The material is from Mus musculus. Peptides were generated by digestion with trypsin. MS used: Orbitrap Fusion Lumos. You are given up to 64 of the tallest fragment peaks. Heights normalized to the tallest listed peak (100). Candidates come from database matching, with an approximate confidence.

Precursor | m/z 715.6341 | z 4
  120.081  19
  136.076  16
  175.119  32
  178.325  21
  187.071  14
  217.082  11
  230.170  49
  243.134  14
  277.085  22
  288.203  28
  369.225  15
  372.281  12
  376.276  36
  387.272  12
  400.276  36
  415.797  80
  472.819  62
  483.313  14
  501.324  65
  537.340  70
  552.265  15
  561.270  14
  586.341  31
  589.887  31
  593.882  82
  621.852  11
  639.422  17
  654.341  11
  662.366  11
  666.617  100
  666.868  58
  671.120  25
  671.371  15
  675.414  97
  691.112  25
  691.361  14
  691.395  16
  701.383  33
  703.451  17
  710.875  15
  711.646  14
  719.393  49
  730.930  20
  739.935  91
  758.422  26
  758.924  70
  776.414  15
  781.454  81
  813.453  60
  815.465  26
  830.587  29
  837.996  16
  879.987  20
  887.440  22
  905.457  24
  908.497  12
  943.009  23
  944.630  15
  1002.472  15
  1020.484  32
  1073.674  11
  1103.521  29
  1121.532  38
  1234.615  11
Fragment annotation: y1 376.276, y3 830.587, y3++ 415.797, y4 944.630, y4++ 472.819, y5 1073.674, y5++ 537.340, y6++ 593.882, y7++ 675.414, y8++ 739.935, y9++ 813.453, b2 400.276, b3 501.324, b4 719.393, b5 776.414, b6 905.457, b7 1020.484, b8 1121.532, b9 1234.615, y8-H2O++ 730.930, y9-CH4SO++ 781.454, b3-H2O 483.313, b4-H2O 701.383, b6-H2O 887.440, b7-H2O 1002.472, b8-H2O 1103.521, a2 372.281, a4 691.395, int GE 187.071, int DT 217.082, int LE 243.134, int M[+15.9949]E 277.085, imm Y 136.076, tag ion 230.170
Assignment: [+229.1629]-GITW[+31.9898]GEDTLM[+15.9949]EYLENPK[+229.1629]K[+229.1629]
Est. probability: 0.90
Runners-up: none found
Calculated mass: 2858.4980 Da | Precursor error: +3.2 ppm | Matched intensity: 63% | Bonds covered: 15 of 17 | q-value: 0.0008 | Source protein: Cytochrome c, somatic (Cycs, P62897) | Residues: 57-74 | Neutral mass: 2858.507 Da